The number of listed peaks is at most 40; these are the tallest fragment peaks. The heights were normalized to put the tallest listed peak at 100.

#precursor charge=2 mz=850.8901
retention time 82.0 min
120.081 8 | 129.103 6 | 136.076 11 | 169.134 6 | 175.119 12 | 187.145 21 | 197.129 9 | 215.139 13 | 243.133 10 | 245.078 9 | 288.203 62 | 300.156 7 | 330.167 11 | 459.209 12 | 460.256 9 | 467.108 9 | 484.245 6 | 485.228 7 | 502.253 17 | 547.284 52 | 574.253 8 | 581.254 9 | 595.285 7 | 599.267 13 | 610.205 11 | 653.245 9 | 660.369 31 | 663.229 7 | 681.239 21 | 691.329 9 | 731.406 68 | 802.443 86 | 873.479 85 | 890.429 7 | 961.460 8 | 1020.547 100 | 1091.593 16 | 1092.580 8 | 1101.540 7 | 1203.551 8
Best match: TLDEC[Trioxidation]AFAAAISGDLR
Confidence in the match: 0.90
PTMs: trioxidation on C5; Molecular formula: C70H113N19O28S; Error: -3.9 ppm; Matched intensity: 81%; Species: Segatella baroniae; Stretches of unproven order: T1-L2, G13-D14
Fragment ions: 1020.55 = y10; 802.44 = y8; 873.48 = y9; 731.41 = y7; 288.20 = y2; 547.28 = y5; 660.37 = y6; 681.24 = b6; 187.15 = a2; 1091.59 = y11; 215.14 = b2; 459.21 = b4; 175.12 = y1; 610.21 = b5; 330.17 = b3; 245.08 = internal DE; 460.26 = y4; 197.13 = b2-H2O; 653.25 = a6; 467.11 = internal DEC[Trioxidation]A; 120.08 = F immonium; 663.23 = b6-H2O

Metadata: organism=Segatella baroniae B14. Prevotella bryantii B14 was grown anaerobically with or without monensin (ethanol vehicle control) and sampled over 72 h for label-free proteomics. The design compares monensin-treated and control cultures across time points, with triplicate cultures. Sample details: strain: B14; material: cells; medium: M2-B. Enzymatic digestion was performed using trypsin. Fragmentation was carried out by HCD, with Q Exactive HF as the instrument.